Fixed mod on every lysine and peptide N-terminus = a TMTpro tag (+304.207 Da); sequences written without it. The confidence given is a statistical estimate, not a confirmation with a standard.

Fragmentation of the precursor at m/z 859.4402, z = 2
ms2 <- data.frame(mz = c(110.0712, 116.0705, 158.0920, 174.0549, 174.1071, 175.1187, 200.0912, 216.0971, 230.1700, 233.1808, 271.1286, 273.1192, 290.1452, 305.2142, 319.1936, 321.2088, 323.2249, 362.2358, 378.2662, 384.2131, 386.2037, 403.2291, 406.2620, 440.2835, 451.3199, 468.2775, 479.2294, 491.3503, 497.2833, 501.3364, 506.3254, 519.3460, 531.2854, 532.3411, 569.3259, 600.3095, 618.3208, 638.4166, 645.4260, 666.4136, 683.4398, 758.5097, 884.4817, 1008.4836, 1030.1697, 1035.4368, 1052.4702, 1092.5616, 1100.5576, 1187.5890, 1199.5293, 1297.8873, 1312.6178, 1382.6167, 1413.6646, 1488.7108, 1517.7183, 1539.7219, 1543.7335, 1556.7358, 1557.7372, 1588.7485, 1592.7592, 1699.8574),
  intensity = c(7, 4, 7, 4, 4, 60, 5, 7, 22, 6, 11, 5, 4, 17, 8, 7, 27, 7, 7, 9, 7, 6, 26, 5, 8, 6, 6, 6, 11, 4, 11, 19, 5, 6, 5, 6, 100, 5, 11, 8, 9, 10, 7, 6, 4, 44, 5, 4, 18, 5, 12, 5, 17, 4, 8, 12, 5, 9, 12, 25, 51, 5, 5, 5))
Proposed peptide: TIFW(diox)TDSQLDR (fairly confident)
Modifications: dioxidation on W4 | Mass error: +0.9 ppm | Explained intensity: 53% | Backbone bonds with an ion: 9 of 10 | Source protein: Nidogen-1 (Nid1, P10493) | Protein positions: 1032-1042
Marked peaks:
158.0920: y1-NH3
175.1187: y1
216.0971: internal-SQ
273.1192: y2-NH3
290.1452: y2
305.2142: cleaved tag
378.2662: a1
386.2037: y3-NH3
403.2291: y3
406.2620: b1
479.2294: internal-IFW(diox)
491.3503: a2
501.3364: b2-H2O
519.3460: b2
531.2854: y4
600.3095: y5-H2O
618.3208: y5
638.4166: a3
666.4136: b3
884.4817: b4
1035.4368: y8-NH3
1052.4702: y8
1100.5576: b6
1187.5890: b7
1199.5293: y9
1312.6178: y10

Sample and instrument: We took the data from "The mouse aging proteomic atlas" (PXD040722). The biological material was derived from Mus musculus. Sample details: strain: C57BL/6J; genotype: wild type; mixed in run: ages 6, 15, 24 and 30 months. The proteins were cleaved with trypsin. Which instrument? Orbitrap Fusion Lumos.